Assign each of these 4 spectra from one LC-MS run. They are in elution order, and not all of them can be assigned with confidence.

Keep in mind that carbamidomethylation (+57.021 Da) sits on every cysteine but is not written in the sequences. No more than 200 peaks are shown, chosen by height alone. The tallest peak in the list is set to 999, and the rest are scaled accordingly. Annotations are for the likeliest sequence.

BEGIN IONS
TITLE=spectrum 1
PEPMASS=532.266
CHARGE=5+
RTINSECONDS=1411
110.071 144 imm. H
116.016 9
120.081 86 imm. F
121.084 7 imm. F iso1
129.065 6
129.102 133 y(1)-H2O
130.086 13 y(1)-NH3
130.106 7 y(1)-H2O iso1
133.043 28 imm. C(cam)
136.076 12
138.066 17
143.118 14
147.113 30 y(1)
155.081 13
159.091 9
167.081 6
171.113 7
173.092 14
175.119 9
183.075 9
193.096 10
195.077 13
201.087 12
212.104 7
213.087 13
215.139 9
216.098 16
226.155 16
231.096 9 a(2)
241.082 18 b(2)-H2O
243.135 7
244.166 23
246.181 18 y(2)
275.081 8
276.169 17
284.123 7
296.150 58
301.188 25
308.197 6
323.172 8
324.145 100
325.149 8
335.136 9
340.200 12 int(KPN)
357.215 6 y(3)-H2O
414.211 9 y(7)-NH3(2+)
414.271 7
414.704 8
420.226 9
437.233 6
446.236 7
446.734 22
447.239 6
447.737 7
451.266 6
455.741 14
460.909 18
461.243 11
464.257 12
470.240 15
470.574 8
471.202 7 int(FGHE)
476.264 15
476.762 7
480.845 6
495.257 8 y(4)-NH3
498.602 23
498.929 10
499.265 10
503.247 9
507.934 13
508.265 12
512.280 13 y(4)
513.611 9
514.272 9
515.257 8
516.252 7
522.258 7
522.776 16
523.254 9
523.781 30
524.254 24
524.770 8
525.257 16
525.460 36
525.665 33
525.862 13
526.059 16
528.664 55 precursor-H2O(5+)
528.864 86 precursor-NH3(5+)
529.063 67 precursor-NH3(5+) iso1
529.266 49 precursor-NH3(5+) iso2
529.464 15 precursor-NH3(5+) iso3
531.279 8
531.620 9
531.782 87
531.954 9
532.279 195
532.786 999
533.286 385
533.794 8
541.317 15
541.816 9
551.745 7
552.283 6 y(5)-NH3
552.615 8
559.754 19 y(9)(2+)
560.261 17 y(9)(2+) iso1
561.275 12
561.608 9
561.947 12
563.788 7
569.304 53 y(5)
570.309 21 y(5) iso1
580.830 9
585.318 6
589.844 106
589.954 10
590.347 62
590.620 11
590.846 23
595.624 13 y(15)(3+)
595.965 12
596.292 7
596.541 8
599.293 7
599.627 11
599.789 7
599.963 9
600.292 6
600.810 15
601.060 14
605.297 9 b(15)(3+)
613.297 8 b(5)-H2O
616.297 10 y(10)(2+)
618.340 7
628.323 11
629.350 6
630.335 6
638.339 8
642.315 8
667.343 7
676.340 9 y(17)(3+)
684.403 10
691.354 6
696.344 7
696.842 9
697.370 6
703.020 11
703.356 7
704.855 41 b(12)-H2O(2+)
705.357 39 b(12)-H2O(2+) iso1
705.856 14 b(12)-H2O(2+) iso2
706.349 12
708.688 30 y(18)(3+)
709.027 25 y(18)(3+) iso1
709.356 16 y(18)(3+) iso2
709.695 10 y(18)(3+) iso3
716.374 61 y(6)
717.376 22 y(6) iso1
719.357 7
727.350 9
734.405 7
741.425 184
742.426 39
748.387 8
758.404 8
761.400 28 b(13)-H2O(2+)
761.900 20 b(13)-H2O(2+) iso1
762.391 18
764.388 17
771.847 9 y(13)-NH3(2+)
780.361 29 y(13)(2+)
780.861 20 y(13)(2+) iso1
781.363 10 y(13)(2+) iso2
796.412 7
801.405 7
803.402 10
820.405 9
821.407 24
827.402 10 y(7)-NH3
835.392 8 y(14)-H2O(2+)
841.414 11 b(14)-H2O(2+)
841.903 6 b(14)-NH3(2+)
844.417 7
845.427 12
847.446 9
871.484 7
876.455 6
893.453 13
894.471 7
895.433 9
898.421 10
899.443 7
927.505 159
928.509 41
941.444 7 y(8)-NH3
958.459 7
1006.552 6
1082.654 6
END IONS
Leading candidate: EEFKPNKPKPCALCNQFGHEVK
Certainty: 99%
Other candidates: none
Probable second peptide in the scan: HWGGNVLGPK, charge 2, m/z 532.79; its peaks: y(2) 244.166, y(3) 301.188, b(2) 324.145, y(4) 414.271, y(7) 684.403, y(8) 741.425, b(7) 764.388, b(8) 821.407, y(9) 927.505

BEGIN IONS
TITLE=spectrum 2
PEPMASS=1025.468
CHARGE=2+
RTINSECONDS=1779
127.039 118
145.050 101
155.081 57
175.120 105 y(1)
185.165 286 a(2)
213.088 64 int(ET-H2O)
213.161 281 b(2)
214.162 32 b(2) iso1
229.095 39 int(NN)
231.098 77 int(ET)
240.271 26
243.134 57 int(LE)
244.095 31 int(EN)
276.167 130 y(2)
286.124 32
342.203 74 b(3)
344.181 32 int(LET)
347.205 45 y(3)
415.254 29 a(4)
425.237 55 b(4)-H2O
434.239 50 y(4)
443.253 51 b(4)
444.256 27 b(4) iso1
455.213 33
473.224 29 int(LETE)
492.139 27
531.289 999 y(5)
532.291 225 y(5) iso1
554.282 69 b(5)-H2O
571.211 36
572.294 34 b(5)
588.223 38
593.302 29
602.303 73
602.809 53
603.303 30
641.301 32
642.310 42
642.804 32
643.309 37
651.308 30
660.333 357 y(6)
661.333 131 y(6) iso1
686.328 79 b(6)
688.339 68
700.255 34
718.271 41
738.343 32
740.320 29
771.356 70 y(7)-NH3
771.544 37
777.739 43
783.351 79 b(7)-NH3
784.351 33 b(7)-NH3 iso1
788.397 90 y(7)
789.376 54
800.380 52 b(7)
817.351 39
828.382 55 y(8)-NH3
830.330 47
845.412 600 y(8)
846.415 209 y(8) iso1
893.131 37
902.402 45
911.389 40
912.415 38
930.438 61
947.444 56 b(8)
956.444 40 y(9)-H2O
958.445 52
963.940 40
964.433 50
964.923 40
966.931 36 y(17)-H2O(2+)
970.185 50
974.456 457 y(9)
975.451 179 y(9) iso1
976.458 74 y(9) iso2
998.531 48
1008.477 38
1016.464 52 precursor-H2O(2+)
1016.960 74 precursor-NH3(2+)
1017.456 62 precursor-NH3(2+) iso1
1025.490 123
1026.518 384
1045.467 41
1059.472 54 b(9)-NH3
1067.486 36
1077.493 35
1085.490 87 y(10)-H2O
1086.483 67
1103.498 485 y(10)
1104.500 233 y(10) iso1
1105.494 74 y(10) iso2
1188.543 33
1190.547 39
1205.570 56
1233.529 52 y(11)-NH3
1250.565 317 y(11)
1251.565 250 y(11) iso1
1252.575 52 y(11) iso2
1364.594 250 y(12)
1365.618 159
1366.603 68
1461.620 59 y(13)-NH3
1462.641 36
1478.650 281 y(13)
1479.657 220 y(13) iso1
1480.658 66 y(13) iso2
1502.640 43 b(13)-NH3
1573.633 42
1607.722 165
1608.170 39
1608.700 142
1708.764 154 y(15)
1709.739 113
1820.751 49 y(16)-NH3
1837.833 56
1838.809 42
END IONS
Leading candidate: VLETENNFEEGQEPSATR
Certainty: 90%
Other candidates: none

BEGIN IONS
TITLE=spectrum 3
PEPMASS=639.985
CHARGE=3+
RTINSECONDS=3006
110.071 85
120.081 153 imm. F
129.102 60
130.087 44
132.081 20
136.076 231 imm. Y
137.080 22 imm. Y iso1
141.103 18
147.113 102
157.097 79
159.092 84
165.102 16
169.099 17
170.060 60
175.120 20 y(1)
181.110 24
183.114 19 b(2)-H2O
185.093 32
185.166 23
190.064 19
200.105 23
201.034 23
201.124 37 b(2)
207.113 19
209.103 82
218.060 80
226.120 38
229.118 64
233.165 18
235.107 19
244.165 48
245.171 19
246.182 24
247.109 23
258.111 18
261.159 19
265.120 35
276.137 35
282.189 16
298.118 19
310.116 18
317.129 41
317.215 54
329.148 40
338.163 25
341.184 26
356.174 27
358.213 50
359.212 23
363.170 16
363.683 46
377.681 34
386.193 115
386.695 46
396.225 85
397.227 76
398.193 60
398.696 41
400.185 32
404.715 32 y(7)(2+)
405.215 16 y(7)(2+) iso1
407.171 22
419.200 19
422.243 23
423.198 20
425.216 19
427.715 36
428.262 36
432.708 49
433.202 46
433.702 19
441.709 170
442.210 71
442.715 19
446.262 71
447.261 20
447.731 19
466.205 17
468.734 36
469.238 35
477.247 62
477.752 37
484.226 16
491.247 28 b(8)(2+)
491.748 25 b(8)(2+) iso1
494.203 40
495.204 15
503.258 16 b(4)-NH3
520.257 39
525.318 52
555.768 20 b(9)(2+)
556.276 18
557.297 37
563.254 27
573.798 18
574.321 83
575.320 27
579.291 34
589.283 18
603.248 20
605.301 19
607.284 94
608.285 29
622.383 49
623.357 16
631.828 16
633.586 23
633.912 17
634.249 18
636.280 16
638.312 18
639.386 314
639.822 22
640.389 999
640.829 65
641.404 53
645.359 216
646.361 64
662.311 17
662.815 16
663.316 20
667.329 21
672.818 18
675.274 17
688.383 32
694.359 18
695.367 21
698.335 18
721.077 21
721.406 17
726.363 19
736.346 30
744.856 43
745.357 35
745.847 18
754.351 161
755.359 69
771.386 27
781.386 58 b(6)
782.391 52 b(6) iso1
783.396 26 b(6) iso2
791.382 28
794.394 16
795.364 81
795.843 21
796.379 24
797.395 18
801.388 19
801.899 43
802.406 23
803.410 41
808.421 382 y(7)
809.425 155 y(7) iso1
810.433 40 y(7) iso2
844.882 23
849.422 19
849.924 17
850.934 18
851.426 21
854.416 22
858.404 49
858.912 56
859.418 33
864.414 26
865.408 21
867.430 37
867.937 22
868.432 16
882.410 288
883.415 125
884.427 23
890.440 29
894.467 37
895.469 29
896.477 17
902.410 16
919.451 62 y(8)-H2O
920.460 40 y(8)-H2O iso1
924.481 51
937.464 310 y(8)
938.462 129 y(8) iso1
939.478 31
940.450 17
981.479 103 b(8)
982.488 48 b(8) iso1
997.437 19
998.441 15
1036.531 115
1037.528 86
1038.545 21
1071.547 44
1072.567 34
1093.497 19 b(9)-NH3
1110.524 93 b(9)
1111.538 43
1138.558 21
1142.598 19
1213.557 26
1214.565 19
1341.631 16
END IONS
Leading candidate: TVRYFNAEEGTFLSQR
Certainty: 65%
Other candidates: none
Probable second peptide in the scan: WQEISHTFSDYPPGVR, charge 3, m/z 640.31; its peaks: y(4) 428.262, y(5) 525.318, y(7) 803.410, b(7) 882.410, y(8) 890.440, y(10) 1138.558

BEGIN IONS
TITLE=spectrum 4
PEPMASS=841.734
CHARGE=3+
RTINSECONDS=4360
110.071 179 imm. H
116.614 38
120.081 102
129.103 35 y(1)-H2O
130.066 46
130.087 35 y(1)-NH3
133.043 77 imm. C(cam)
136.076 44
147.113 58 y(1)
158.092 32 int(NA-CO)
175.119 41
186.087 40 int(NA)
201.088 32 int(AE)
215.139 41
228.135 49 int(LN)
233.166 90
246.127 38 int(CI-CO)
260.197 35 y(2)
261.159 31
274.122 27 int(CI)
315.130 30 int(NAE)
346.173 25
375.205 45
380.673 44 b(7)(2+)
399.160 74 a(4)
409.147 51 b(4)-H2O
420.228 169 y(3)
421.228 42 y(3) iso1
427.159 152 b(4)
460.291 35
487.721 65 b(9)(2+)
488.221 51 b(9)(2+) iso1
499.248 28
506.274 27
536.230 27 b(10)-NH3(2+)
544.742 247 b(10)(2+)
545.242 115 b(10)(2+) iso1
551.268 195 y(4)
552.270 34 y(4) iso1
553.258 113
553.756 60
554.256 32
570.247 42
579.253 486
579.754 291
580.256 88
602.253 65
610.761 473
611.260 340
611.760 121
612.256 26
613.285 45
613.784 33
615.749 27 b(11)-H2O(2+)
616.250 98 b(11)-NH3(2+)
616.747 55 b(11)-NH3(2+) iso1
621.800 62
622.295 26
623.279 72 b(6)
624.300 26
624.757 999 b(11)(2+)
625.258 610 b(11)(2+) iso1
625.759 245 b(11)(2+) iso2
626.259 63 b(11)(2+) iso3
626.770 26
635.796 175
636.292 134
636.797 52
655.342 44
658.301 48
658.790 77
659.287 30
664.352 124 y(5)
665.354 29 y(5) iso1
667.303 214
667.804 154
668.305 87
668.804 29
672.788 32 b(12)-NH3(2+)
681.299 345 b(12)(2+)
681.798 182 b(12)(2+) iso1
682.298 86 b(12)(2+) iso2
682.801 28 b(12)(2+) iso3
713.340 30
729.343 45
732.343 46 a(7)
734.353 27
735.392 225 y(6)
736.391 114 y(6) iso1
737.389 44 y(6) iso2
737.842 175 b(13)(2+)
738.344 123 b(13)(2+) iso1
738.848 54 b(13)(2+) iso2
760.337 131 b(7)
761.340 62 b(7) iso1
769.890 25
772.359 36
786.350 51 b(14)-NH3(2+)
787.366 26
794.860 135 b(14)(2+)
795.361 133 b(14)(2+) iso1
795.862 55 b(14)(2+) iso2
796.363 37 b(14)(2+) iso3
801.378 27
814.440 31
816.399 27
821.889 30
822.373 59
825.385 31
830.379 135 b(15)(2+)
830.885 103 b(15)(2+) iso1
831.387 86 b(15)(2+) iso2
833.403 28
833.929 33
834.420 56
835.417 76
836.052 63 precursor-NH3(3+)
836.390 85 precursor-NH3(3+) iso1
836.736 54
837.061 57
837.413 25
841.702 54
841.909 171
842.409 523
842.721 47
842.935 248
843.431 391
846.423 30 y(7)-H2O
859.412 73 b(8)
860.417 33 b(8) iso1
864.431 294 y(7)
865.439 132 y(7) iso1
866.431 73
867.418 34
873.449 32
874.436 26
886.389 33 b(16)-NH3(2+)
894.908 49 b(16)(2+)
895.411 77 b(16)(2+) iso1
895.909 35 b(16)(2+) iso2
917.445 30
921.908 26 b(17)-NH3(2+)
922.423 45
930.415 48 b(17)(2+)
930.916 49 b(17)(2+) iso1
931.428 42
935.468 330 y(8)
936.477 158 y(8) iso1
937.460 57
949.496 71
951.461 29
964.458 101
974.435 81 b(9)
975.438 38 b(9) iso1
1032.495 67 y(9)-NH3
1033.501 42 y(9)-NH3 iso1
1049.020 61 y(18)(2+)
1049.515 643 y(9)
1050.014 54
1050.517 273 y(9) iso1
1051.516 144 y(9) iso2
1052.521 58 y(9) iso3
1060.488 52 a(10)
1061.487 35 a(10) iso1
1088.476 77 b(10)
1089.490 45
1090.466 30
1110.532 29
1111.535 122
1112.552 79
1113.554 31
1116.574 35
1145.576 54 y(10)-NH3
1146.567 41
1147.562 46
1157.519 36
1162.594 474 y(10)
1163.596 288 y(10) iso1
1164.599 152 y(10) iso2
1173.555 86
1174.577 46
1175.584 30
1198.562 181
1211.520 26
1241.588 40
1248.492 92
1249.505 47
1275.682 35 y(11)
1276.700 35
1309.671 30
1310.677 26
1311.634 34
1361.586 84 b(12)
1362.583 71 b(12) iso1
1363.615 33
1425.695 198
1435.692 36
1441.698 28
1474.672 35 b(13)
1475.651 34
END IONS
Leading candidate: DSSHPVHVDNCILNAEALMCIK
Certainty: 99%
Other candidates: none

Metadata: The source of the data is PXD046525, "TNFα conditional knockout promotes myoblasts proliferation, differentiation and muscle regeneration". The sample is from Mus musculus. The study asks how loss of TNFα in muscle affects myoblast differentiation and which proteins in the TNFα pathway change. Primary myoblasts from floxed control and TNFα conditional knockout mice were differentiated for 2 days, and their nuclear and cytoplasmic proteins were profiled separately. The sample: material: primary myoblasts; genotype: floxed control (Tnf flox); time: 2 days differentiation; extract: nuclear protein fraction. The proteins had been digested by trypsin. Run on Orbitrap Exploris 480, fragmented with HCD.